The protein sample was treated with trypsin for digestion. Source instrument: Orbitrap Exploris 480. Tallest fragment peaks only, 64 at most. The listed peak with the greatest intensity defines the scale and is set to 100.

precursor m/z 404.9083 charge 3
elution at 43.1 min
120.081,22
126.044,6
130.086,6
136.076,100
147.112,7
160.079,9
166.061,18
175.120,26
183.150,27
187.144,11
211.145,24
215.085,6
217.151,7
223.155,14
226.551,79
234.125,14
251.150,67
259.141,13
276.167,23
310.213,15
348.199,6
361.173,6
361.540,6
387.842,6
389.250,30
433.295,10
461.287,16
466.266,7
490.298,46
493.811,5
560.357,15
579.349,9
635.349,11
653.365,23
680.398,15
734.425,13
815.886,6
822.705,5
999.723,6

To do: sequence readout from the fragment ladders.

The neutral mass of the precursor (m/z 404.9083, 3+) is 1211.703 Da.

Beginning at water plus a proton (19.018), read the y ions from the C-terminus:
y1 175.120: +156.102 = R
y2 276.167: +101.047 = T
y3 389.250: +113.083 = L/I
y4 490.298: +101.048 = T
y5 653.365: +163.067 = Y
Interval from the last y ion to the full peptide (MH+): 559.35 = a gap, left open

We read the b series from the N-terminus, starting from a proton (1.007):
b2 251.150: +250.143 = possibly H + L/I
b3 348.199: +97.049 = P
b4 461.287: +113.088 = L/I
b5 560.357: +99.070 = V

What the steps support is <250.143>PLVYTLTR; they leave the rest open. L stands for leucine or isoleucine, which have the same mass.

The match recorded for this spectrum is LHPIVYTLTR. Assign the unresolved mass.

Gap 250.143 -> LH (250.143)
The peptide's calculated mass is 1211.703 Da.

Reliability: 99%
Matched peaks: {"175.120": "y1", "276.167": "y2", "389.250": "y3", "490.298": "y4", "653.365": "y5", "251.150": "b2", "348.199": "b3", "461.287": "b4", "560.357": "b5", "259.141": "y2-NH3", "635.349": "y5-H2O", "734.425": "y6-H2O", "223.155": "a2", "433.295": "a4", "183.150": "int. PI-CO", "211.145": "int. PI", "310.213": "int. PIV", "136.076": "Y immonium"}